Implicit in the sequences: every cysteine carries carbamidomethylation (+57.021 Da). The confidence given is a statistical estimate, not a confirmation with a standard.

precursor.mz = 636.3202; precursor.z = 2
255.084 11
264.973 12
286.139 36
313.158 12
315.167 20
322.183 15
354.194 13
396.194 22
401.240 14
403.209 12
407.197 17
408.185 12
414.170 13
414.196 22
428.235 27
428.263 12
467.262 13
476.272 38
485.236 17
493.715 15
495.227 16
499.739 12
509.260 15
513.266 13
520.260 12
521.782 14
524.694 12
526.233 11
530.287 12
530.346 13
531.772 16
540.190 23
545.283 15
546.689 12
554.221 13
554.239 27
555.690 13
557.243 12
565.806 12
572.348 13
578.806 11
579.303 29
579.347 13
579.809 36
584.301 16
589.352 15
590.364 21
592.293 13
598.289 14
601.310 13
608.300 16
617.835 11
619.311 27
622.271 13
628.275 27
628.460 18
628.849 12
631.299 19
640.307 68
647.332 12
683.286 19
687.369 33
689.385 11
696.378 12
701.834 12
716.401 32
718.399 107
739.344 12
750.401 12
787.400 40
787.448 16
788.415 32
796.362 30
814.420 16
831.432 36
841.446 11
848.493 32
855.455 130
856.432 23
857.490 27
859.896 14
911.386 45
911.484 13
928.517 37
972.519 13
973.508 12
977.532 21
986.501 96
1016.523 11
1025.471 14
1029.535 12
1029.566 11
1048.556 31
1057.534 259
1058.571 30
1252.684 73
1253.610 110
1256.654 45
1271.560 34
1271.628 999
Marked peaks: 476.272 is y4+; 589.352 is y5+; 718.399 is y6+; 855.455 is y7+; 428.235 is y7++; 986.501 is y8+; 1057.534 is y9+; 578.806 is y10++; 286.139 is b3+; 554.239 is b5+; 683.286 is b6+; 796.362 is b7+; 911.386 is b8+; 485.236 is y8-NH3++; 520.260 is y9-H2O++; 1271.628 is precursor+
Interpretation: DVAMHELDLTK (0.99)
Mods: none; Precursor mass error: +2.4 ppm; Cleavages seen: 8 of 10; Protein: 2'-deoxycytidine 5'-triphosphate deaminase (CCNA_02320, A0A0H3C8S3); Location: 69-79; Precursor neutral mass: 1270.626 Da

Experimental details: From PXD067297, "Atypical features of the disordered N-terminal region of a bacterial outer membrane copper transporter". This one is from Caulobacter vibrioides NA1000. The protease here was trypsin. Analysis was carried out on timsTOF Pro.